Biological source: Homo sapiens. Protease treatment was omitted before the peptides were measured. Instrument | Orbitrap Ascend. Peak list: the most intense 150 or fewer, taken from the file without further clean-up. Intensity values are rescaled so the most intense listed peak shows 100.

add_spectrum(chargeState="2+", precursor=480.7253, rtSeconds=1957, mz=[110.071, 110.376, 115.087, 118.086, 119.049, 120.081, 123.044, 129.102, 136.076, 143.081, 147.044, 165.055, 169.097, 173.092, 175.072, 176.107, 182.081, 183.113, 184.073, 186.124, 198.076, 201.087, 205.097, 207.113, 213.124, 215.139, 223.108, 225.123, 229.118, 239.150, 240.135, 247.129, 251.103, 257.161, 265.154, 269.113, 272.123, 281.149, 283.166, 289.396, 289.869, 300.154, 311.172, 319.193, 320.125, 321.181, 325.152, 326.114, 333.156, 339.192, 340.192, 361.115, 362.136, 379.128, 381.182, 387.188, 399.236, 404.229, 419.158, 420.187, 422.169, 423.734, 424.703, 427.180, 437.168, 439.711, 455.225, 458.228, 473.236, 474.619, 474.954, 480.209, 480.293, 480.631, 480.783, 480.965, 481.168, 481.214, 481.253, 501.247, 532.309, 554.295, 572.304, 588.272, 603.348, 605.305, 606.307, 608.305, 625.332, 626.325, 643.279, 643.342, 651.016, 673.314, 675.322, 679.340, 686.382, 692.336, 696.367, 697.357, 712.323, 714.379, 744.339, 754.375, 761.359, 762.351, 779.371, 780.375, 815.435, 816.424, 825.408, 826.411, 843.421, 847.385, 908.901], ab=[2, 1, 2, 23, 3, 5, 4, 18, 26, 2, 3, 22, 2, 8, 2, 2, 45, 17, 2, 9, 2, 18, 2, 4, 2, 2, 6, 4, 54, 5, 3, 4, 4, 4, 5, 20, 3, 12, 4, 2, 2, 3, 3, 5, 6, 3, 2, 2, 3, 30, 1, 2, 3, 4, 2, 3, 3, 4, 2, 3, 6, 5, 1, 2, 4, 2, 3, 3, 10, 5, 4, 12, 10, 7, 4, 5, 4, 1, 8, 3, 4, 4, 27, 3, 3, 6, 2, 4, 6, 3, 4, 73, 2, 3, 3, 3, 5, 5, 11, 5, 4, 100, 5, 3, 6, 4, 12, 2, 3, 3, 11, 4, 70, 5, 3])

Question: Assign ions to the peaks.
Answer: 120.081 -> Imm-F; 136.076 -> Imm-Y; 169.097 -> b2-17; 182.081 -> y1; 186.124 -> b2; 239.150 -> b3-18; 240.135 -> b3-17; 251.103 -> y2-18; 257.161 -> b3; 269.113 -> y2; 381.182 -> b8-18^2+; 404.229 -> b4; 501.247 -> b5-17; 588.272 -> b6-17; 605.305 -> b6; 606.307 -> b6 13C; 692.336 -> b7; 761.359 -> b8-18; 779.371 -> b8; 780.375 -> b8 13C

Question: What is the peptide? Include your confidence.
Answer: GKAFNSSSY (99%)